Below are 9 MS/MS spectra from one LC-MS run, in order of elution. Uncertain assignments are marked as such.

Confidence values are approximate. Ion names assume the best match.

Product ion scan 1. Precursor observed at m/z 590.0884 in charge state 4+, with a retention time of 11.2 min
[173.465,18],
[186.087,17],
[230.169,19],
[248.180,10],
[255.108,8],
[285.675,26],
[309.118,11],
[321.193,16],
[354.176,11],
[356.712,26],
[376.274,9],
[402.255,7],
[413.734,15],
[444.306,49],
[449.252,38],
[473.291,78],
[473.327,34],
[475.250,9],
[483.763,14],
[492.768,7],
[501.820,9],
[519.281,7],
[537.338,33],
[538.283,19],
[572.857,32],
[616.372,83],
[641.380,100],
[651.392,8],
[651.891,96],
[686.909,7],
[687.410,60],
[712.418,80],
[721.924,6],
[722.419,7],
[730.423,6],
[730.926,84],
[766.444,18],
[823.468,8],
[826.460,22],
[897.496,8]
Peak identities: 376.274 y1; 473.327 y2; 501.820 y4 2+; 537.338 y5 2+; 572.857 y6 2+; 616.372 y7 2+; 651.891 y8 2+; 687.410 y9 2+; 730.926 y10 2+; 766.444 y11 2+; 823.468 y12 2+; 402.255 b2; 473.291 b3; 641.380 b5; 712.418 b6; 826.460 b7; 897.496 b8; 721.924 y10-H2O 2+; 722.419 y10-NH3 2+; 186.087 internal AN; 354.176 internal PAAN; 230.169 whole tag
Best match: (+229.16)-TAAPAANASAASAAD(+57.02)K(+229.16)PK(+229.16) - moderate, 75%; else other - very low, 25%
Precursor neutral mass: 2356.324 Da

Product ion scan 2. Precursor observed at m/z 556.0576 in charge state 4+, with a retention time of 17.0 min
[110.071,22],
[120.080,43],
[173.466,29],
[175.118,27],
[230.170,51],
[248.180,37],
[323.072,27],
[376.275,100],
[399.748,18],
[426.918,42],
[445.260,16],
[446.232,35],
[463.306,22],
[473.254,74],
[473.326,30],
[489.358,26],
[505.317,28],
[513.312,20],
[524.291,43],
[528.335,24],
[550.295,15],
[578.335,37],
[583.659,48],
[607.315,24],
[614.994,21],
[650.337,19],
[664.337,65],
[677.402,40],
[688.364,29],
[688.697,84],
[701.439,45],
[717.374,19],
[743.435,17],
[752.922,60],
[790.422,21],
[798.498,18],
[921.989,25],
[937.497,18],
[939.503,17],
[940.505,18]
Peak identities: 376.275 y1; 473.326 y2; 752.922 y9 2+; 583.659 y11 3+; 939.503 y12 2+; 473.254 b2; 717.374 b4; 445.260 a2; 120.080 immonium F; 230.170 whole tag
Best match: (+229.16)-NEPFPEAPK(+229.16)EEPK(+229.16), carrying a sodium ion in place of a proton (+21.982 Da) at an undetermined site - low, 40%; else other - low, 60%
Precursor neutral mass: 2220.201 Da

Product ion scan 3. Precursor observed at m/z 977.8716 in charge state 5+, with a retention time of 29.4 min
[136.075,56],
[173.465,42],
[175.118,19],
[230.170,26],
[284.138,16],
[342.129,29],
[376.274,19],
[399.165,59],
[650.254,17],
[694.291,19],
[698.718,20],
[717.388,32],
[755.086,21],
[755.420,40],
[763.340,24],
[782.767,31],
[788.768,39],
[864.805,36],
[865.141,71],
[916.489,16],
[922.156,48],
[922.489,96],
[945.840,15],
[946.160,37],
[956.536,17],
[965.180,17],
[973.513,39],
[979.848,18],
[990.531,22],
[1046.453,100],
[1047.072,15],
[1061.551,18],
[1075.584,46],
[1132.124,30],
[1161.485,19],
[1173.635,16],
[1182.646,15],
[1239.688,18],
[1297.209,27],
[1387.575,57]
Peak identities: 175.118 y1; 650.254 y5; 763.340 y6; 1046.453 y9; 1161.485 y10; 1387.575 y12; 694.291 y12 2+; 990.531 b13 2+; 1047.072 b14 2+; 1075.584 b15 2+; 717.388 b15 3+; 1132.124 b16 2+; 755.086 b16 3+; 1182.646 b17 2+; 788.768 b17 3+; 864.805 b19 3+; 922.156 b21 3+; 945.840 b22 3+; 1173.635 b17-H2O 2+; 284.138 internal PW; 342.129 internal DPE; 399.165 internal PWD; 136.075 immonium Y; 230.170 whole tag; 755.420 b16 3+ 13C; 865.141 b19 3+ 13C; 922.489 b21 3+ 13C
Best match: (+229.16)-VYREEFK(+229.16)PTQGGEIGITLN(+0.98)GDATYPWDPEDPADIEAC(+57.02)DR via the M+1 peak - moderate, 80%; else (+229.16)-VYREEFK(+229.16)PTQGGEIGITLNGDATYPWDPEDPADIEAC(+57.02)DR via the M+2 peak - very low, 10%
The 1 Da shift has two readings: isotope or deamidation.
From protein: beta-glucosidase (CTHT_0070390, G0SHK8)
Organism: Chaetomium thermophilum
Precursor neutral mass: 4884.322 Da (M+1 peak)

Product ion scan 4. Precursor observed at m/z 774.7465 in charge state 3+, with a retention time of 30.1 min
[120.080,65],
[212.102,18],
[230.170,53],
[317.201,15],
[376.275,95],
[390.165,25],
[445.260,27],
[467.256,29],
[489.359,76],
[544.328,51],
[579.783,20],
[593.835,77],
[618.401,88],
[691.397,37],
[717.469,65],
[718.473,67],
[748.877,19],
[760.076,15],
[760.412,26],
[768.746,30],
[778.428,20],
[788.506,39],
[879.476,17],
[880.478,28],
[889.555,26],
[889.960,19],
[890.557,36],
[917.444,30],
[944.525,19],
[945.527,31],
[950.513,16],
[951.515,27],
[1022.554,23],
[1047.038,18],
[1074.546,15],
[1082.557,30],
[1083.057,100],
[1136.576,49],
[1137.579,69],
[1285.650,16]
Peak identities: no assignments
Best match: unknown
Precursor neutral mass: 2321.218 Da

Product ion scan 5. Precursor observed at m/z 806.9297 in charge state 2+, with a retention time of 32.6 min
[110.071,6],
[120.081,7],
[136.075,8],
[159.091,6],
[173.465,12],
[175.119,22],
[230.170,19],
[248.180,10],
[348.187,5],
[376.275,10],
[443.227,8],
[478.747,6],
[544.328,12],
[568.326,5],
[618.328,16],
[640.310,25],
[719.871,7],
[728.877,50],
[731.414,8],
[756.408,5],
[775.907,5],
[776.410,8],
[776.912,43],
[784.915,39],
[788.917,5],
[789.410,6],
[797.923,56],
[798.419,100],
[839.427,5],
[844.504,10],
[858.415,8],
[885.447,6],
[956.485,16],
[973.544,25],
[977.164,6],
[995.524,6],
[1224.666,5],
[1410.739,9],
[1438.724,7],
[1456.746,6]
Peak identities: 175.119 y1; 844.504 y7; 973.544 y8; 640.310 b4; 1438.724 b11; 1410.739 a11; 797.923 parent-H2O 2+; 798.419 parent-NH3 2+; 159.091 immonium W; 230.170 whole tag
Best match: (+229.16)-TTADEGLLSLWR with a sodium ion in place of a proton (+21.982 Da); the site is not settled - very low, 30%; else other - moderate, 70%
Precursor neutral mass: 1611.845 Da

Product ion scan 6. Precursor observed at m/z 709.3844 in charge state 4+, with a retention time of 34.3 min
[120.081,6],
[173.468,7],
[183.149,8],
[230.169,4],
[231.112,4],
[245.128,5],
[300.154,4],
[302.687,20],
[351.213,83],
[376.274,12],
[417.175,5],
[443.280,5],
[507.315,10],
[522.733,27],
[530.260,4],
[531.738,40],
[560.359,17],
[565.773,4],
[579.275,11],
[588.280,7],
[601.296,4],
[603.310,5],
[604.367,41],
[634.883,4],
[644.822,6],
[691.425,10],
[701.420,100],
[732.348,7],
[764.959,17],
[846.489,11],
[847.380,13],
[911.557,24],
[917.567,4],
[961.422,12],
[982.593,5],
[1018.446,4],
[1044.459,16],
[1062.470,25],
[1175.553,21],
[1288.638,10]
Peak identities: 376.274 y1; 507.315 y2; 604.367 y3; 302.687 y3 2+; 701.420 y4; 351.213 y4 2+; 443.280 b2; 603.310 b3; 732.348 b4; 847.380 b5; 961.422 b6; 1062.470 b7; 1175.553 b8; 1288.638 b9; 1044.459 b7-H2O; 300.154 internal LGE; 120.081 immonium F; 230.169 whole tag
Best match: (+229.16)-VNC(+57.02)EDNTLLGEFTLAP(+15.99)IPPMK(+229.16) via the M+1 peak - high, 90%
From protein: Ribosome-associated molecular chaperone SSB1 (SSB1, G0SCU5)
Organism: Chaetomium thermophilum
Precursor neutral mass: 2833.508 Da (M+1 peak)
Residues the ladder does not order: V1-N2, G10-I17

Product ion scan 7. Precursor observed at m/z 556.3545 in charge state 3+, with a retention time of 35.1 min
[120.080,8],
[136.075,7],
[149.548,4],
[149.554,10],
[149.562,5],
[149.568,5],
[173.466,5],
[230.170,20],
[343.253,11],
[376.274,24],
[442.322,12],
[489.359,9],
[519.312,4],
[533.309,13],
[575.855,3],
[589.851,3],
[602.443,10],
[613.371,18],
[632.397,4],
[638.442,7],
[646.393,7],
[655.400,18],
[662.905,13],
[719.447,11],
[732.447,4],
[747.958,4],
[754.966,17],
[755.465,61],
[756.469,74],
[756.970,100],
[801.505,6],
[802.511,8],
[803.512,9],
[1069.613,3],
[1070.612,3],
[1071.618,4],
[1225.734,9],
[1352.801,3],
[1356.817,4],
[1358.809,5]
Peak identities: 376.274 y1; 489.359 y2; 602.443 y3; 1225.734 y8; 613.371 y8 2+; 662.905 y9 2+; 343.253 b1; 442.322 b2; 638.442 b4; 801.505 b5; 136.075 immonium Y; 230.170 whole tag
Best match: (+229.16)-LVPVYIELLK(+229.16) and a sodium ion in place of a proton (+21.982 Da), position not fixed by the fragments - high, 90%
From protein: 5-methyltetrahydropteroyltriglutamate--homocysteine S-methyltransferase (CTHT_0023250, G0S4R4)
Organism: Chaetomium thermophilum
Precursor neutral mass: 1666.042 Da

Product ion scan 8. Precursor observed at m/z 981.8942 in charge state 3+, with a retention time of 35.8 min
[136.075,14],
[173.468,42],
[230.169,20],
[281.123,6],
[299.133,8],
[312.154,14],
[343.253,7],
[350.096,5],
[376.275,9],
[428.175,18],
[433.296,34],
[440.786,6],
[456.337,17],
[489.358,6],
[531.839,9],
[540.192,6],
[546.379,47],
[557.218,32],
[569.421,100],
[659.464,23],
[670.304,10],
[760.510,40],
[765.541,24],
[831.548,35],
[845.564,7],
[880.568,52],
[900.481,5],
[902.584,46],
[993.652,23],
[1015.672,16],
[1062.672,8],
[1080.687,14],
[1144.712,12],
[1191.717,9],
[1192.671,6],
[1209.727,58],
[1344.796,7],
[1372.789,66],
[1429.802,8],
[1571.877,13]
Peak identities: no assignments
Best match: no reliable match
Precursor neutral mass: 2942.661 Da

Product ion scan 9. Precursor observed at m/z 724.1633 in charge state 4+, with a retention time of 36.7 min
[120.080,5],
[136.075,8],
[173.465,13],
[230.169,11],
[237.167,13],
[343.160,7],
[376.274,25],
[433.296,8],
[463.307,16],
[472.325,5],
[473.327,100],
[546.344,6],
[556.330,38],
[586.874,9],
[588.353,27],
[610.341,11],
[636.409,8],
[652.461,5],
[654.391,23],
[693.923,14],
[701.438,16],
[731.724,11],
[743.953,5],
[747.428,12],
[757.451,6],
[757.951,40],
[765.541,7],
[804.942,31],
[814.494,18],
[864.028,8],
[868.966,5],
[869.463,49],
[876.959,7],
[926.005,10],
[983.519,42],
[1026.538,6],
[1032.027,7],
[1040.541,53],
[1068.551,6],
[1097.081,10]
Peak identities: 376.274 y1; 463.307 y2; 610.341 y3; 586.874 b6 2+; 636.409 b7 2+; 693.923 b8 2+; 757.951 b9 2+; 814.494 b10 2+; 864.028 b11 2+; 546.344 y3-CH4SO; 343.160 internal VDQ; 120.080 immonium F; 230.169 whole tag
Best match: (+229.16)-K(+229.16)PFIEVVDQIVQDAELM(+15.99)SK(+229.16) via the M+1 peak - very high, 98%
From protein: Uncharacterized protein (CTHT_0028790, G0S7T9)
Organism: Chaetomium thermophilum
Precursor neutral mass: 2892.624 Da (M+1 peak)
Residues the ladder does not order: K1-V6, Q12-L16

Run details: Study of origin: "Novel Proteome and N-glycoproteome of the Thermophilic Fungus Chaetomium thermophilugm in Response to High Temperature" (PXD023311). The sample under study is from Thermochaetoides thermophila. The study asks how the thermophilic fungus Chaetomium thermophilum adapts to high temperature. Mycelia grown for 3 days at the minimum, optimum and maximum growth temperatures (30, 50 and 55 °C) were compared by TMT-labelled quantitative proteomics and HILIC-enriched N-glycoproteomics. Sample conditions: strain: CGMCC 3.17990; material: mycelium; medium: CCM medium; time: 3 days growth; temperature: 30, 50 and 55 °C mixed in one TMT set; fraction: 7. Enzymatic digestion was performed using trypsin. Run on Q Exactive Plus, fragmented with HCD.